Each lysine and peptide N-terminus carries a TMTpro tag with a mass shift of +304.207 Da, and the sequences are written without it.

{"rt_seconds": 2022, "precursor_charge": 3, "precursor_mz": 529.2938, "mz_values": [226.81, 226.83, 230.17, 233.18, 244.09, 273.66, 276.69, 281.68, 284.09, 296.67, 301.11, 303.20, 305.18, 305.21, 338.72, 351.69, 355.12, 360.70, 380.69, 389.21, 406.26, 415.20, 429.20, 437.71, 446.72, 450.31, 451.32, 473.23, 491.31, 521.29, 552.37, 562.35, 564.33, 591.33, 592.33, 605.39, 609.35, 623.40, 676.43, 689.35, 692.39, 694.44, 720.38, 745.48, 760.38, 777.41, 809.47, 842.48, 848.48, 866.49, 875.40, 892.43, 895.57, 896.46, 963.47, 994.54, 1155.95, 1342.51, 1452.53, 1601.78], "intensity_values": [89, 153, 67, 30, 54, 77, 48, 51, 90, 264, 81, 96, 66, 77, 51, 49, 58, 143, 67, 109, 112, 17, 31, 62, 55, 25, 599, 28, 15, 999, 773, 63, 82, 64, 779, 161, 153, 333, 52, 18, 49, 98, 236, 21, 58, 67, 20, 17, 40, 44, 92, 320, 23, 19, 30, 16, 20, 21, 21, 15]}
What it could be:
- TDAQGDAATK (prob. 99%)
Calculated monoisotopic mass: 1584.8604 Da
Share of listed intensity explained: 73%
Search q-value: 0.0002
Organism: Bdellovibrio bacteriovorus
Neutral mass: 1584.860 Da
Residues the ladder does not order: none
Annotated peaks: GDA internal = 244.09 | y2(2+) = 276.69 | QGD internal = 301.11 | y3-18(2+) = 303.20 | whole tag = 305.21 | y4-18(2+) = 338.72 | b1 = 406.26 | y1 = 451.32 | b2 = 521.29 | y2 = 552.37 | a3 = 564.33 | b3 = 592.33 | y3-18 = 605.39 | y3 = 623.40 | y4-18 = 676.43 | a4 = 692.39 | y4 = 694.44 | b4 = 720.38 | b5-17 = 760.38 | b5 = 777.41 | y5 = 809.47 | y6-18 = 848.48 | y6 = 866.49 | b6-17 = 875.40 | b6 = 892.43 | b7 = 963.47

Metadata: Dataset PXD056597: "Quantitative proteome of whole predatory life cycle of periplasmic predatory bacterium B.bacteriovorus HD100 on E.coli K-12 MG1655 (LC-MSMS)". The sample was sourced from Bdellovibrio bacteriovorus HD100. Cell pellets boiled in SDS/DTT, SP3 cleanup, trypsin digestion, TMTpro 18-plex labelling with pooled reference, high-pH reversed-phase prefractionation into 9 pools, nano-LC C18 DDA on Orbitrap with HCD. Proteins were digested with trypsin. Acquisition was done on Orbitrap Fusion Lumos.